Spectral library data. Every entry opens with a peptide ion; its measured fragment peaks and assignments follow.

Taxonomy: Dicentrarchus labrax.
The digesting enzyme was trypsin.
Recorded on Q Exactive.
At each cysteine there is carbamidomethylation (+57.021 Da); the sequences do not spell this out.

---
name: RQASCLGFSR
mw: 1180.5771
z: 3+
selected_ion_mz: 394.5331
mz: [84.045, 84.081, 86.097, 87.452, 88.022, 101.071, 102.055, 110.072, 112.087, 115.087, 116.017, 116.071, 120.081, 129.102, 130.061, 130.066, 130.086, 133.043, 136.076, 143.118, 147.113, 158.093, 159.092, 175.119, 177.102, 196.767, 205.098, 213.117, 232.140, 245.124, 262.151, 283.144, 284.103, 285.167, 301.129, 302.646, 328.209, 356.204, 409.219, 415.242, 425.225, 426.246, 431.204, 437.213, 442.252, 443.235, 448.196, 448.229, 449.213, 455.261, 460.263, 460.294, 466.241, 476.225, 510.749, 512.257, 519.262, 545.267, 575.272, 579.325, 603.266, 642.287, 787.075, 987.407]
intensity: [190, 197, 1000, 45, 51, 67, 41, 274, 61, 54, 143, 45, 374, 219, 40, 40, 46, 202, 493, 40, 94, 100, 48, 292, 128, 42, 43, 59, 240, 94, 153, 71, 46, 112, 136, 57, 72, 109, 160, 42, 154, 86, 42, 55, 54, 163, 63, 40, 48, 73, 130, 48, 856, 52, 66, 296, 57, 88, 196, 202, 320, 40, 46, 43]
assignment: ["imm. Q-NH3", null, "imm. L/I", null, null, "imm. Q", null, null, "imm. R-NH3", null, null, null, "imm. F", null, null, null, null, "imm. C(cam)", null, null, null, "y1-NH3+", null, "y1+", "internal-GF-CO", null, "internal-GF", "b4-H2O++", null, "y2-NH3+", "y2+", null, null, "b2+", null, null, "a3+", "b3+", "y3+", "a4+", "b4-H2O+", null, null, null, null, "b4+", null, "y4-H2O+", "y8++", null, null, null, "y4+", null, null, null, null, null, "a5+", "y5+", "b5+", null, null, null]
Match confidence: 99%

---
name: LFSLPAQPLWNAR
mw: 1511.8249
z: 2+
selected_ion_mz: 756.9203
mz: [110.072, 120.081, 129.102, 130.086, 131.082, 136.076, 141.102, 147.113, 159.092, 169.097, 173.128, 175.119, 186.124, 201.124, 211.144, 217.097, 219.149, 229.118, 233.165, 235.108, 249.160, 251.103, 254.114, 261.160, 263.139, 272.124, 297.156, 330.181, 346.176, 348.192, 360.198, 364.186, 367.198, 385.208, 394.180, 415.270, 419.229, 433.280, 443.264, 511.266, 526.785, 527.288, 546.278, 605.287, 628.339, 701.336, 739.387, 791.399, 864.401, 884.473, 889.928, 947.948, 955.510, 965.441, 997.964, 998.465, 1035.539, 1052.563, 1053.453, 1079.500, 1128.507, 1129.504, 1165.640, 1252.678]
intensity: [40, 455, 67, 27, 25, 775, 52, 35, 45, 75, 43, 146, 29, 108, 31, 38, 48, 53, 288, 58, 66, 34, 79, 302, 1000, 58, 177, 503, 530, 293, 50, 284, 50, 28, 89, 53, 120, 31, 45, 33, 29, 40, 60, 28, 68, 78, 57, 28, 25, 82, 32, 26, 93, 68, 36, 57, 40, 950, 29, 27, 28, 30, 28, 116]
assignment: [null, "imm. F", null, null, null, null, "internal-PA-CO", null, "imm. W", "internal-PA", "internal-SL-CO", "y1+", null, "internal-SL", "internal-LP", "internal-FS-H2O", null, null, "a2+", "internal-FS", null, null, null, "b2+", null, null, "internal-PAQ", "b3-H2O+", null, "b3+", "y3+", null, null, null, null, null, null, null, "b4-H2O+", "internal-PLWN", "y9++", null, "y4+", null, null, null, "y6-NH3+", null, null, "y7+", null, null, "y8+", null, null, null, "y9-NH3+", "y9+", null, null, null, null, "y10+", "y11+"]
Match confidence: 99%

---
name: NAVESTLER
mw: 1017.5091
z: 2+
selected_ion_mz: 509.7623
mz: [70.836, 72.082, 74.061, 84.045, 84.081, 85.860, 86.097, 87.056, 87.452, 88.040, 90.370, 92.486, 95.108, 101.072, 102.055, 104.534, 110.072, 113.071, 118.409, 120.081, 125.376, 129.066, 129.102, 130.086, 136.076, 141.066, 142.110, 143.118, 147.113, 158.093, 159.091, 168.432, 171.113, 175.119, 186.087, 187.072, 187.144, 189.087, 199.180, 201.124, 223.932, 224.043, 226.119, 237.124, 237.666, 240.134, 268.129, 272.172, 283.350, 285.156, 305.926, 318.567, 373.543, 417.245, 442.729, 493.433, 501.230, 518.293, 582.212, 588.164, 605.326, 667.463, 734.369, 833.433]
intensity: [75, 772, 79, 139, 603, 63, 1000, 146, 69, 171, 66, 114, 64, 79, 125, 61, 226, 78, 74, 431, 65, 66, 710, 126, 436, 266, 122, 141, 114, 857, 71, 64, 97, 249, 533, 71, 89, 100, 74, 120, 68, 62, 201, 121, 68, 95, 95, 140, 73, 390, 68, 70, 61, 74, 65, 69, 75, 63, 90, 81, 287, 72, 510, 246]
assignment: [null, "imm. V", "imm. T", "imm. E-H2O", null, null, "imm. L/I", "a1+", null, null, null, null, null, null, "imm. E", null, null, null, null, null, null, null, null, null, null, null, null, "internal-AV-CO", null, "a2+", null, null, "internal-AV", "y1+", "b2+", null, null, "internal-ST", null, null, null, null, null, null, null, null, "b3-NH3+", null, null, "b3+", null, null, null, "y3+", null, null, "b5+", "y4+", null, null, "y5+", null, "y6+", "y7+"]
Match confidence: 99%

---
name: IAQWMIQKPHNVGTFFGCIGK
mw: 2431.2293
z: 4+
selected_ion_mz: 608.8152
mz: [183.077, 185.129, 186.124, 200.103, 204.134, 217.137, 218.059, 221.128, 233.165, 235.119, 239.150, 240.134, 242.150, 246.127, 267.149, 269.139, 270.124, 274.119, 287.150, 290.132, 297.135, 298.118, 313.187, 315.145, 317.218, 318.127, 349.161, 365.128, 373.190, 386.182, 419.156, 429.158, 446.186, 448.231, 477.250, 499.266, 512.294, 517.223, 534.271, 542.241, 588.289, 630.307, 659.363, 681.338, 734.394, 743.393, 744.377, 772.447, 781.903, 793.915, 828.407, 836.920, 845.429, 862.452, 901.973, 929.453, 957.452, 967.492, 968.481, 986.477, 1085.545, 1106.584, 1199.588, 1433.700]
intensity: [150, 294, 164, 341, 484, 104, 188, 59, 63, 165, 100, 162, 101, 69, 92, 78, 142, 93, 132, 145, 98, 75, 272, 92, 329, 160, 76, 191, 73, 202, 81, 192, 74, 84, 178, 111, 80, 74, 1000, 65, 102, 132, 195, 661, 66, 79, 88, 66, 70, 106, 222, 73, 81, 59, 87, 70, 75, 78, 80, 335, 92, 61, 80, 199]
assignment: [null, "b2+", "y2-H2O+", "internal-AQ", "y2+", null, "internal-GC", null, null, "internal-PH", null, null, "internal-IQ", null, null, null, null, null, "internal-QW-CO", "internal-WM-CO", null, null, "b3+", "internal-QW", "y3+", "internal-WM", "internal-PHN", "internal-FGC", "internal-MIQ", "internal-AQW", null, null, "internal-QWM", "internal-PHNV", "y4+", "b4+", null, "internal-AQWM", "y5+", null, null, "b5+", null, "y6+", null, "b6+", null, null, null, "b14-H2O++", "y7+", "y15-NH3++", "y15++", null, "y16++", "y8+", null, "y17++", null, "y9+", "y10+", null, "y11+", "y13+"]
Match confidence: 99%

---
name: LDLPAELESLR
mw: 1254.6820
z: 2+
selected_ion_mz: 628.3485
mz: [87.100, 88.040, 101.071, 102.055, 110.072, 120.081, 129.102, 130.065, 130.086, 136.076, 141.102, 147.113, 157.133, 159.092, 169.097, 173.129, 175.119, 183.113, 183.149, 185.056, 185.092, 185.165, 187.087, 197.128, 201.123, 211.144, 213.087, 229.118, 230.077, 242.113, 243.134, 244.165, 270.144, 282.181, 292.141, 296.197, 298.140, 326.171, 342.202, 357.249, 375.235, 383.229, 411.224, 448.745, 457.750, 498.255, 504.278, 514.294, 617.361, 623.819, 661.350, 728.393, 746.404, 771.406, 787.098, 790.393, 817.440, 884.484, 897.467, 903.480, 914.494, 983.552, 1027.581, 1142.599]
intensity: [52, 22, 20, 30, 217, 97, 91, 27, 39, 34, 179, 53, 24, 115, 222, 105, 116, 64, 51, 33, 26, 40, 25, 21, 174, 42, 50, 404, 37, 21, 28, 37, 24, 20, 32, 43, 126, 33, 39, 41, 124, 23, 53, 30, 511, 33, 182, 64, 248, 23, 50, 23, 282, 42, 21, 37, 458, 32, 32, 21, 1000, 26, 48, 33]
assignment: [null, "imm. D", null, "imm. E", null, null, null, null, null, null, "internal-PA-CO", null, null, null, "internal-PA", null, "y1+", null, "internal-LP-CO", null, null, null, null, null, "a2+", "internal-LP", null, "b2+", null, null, "internal-EL", null, null, "internal-LPA", null, null, "internal-PAE", "internal-DLP", "b3+", null, "y3+", null, "internal-LPAE", "y8-H2O++", "y8++", null, "y4+", "y9++", "y5+", null, null, "y6-H2O+", "y6+", null, null, null, "y7+", null, "y8-NH3+", null, "y8+", null, "y9+", "y10+"]
Match confidence: 99%

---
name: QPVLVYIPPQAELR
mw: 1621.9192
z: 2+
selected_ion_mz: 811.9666
mz: [120.081, 129.102, 136.076, 144.564, 157.134, 175.119, 180.113, 183.150, 185.129, 186.088, 187.144, 195.088, 197.129, 208.108, 209.092, 211.144, 213.087, 213.160, 227.104, 234.641, 235.119, 239.114, 251.104, 256.166, 279.097, 280.166, 283.353, 288.204, 290.162, 307.177, 308.159, 310.212, 321.198, 325.188, 326.171, 371.204, 393.249, 420.261, 421.244, 492.318, 508.264, 519.330, 520.313, 523.254, 564.276, 677.360, 750.415, 760.398, 793.418, 795.477, 802.962, 803.464, 827.927, 828.429, 858.402, 910.397, 923.533, 1086.596, 1185.667, 1197.472, 1198.479, 1298.745, 1386.432, 1397.822]
intensity: [303, 267, 1000, 98, 176, 229, 81, 196, 142, 89, 128, 75, 133, 404, 73, 160, 111, 124, 81, 78, 250, 220, 68, 123, 134, 138, 73, 237, 121, 181, 144, 92, 71, 119, 95, 72, 375, 181, 504, 246, 101, 159, 401, 69, 140, 95, 78, 201, 135, 111, 549, 590, 89, 105, 72, 79, 298, 632, 301, 121, 164, 272, 76, 115]
assignment: [null, null, "imm. Y", null, null, "y1+", null, "internal-IP-CO", null, null, null, null, "internal-PV", "b2-H2O+", "b2-NH3+", "internal-IP", null, "internal-VL", null, null, null, null, null, null, null, null, null, "y2+", null, "b3-H2O+", "b3-NH3+", "internal-PVL", null, "b3+", null, null, null, "b4-H2O+", "b4-NH3+", null, null, "b5-H2O+", "b5-NH3+", "internal-PPQAE", null, null, null, null, "y7-NH3+", "b7-H2O+", "precursor-H2O++", "precursor-H2O++ M+1", null, null, null, null, "y8+", "y9+", "y10+", null, null, "y11+", null, "y12+"]
Match confidence: 99%